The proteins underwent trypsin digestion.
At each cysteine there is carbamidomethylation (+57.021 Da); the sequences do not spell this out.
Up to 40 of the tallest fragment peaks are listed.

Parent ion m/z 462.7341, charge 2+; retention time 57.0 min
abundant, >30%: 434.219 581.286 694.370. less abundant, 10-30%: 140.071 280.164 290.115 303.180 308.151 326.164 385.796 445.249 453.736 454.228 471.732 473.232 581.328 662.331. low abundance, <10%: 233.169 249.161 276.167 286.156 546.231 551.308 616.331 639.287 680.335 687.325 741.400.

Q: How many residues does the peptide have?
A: A total of 7 residues.

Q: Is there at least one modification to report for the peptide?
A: No, none.

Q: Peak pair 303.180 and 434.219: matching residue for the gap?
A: Gap: 131.039 | Match: methionine (M) | Residue mass: 131.040

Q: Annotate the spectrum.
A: y2 (303.180) | y3 (434.219) | y4 (581.286) | y5 (694.370) | y2-NH3 (286.156) | b4-H2O (473.232) | parent-H2O++ (453.736) | parent-NH3++ (454.228)

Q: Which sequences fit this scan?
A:
#1 ETLFMQR - 99%

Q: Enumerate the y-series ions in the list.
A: y2, y3, y4 and y5.

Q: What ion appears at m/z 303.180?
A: The ion at m/z 303.180 is y2, corresponding to the last 2 residues (QR), charge 1+.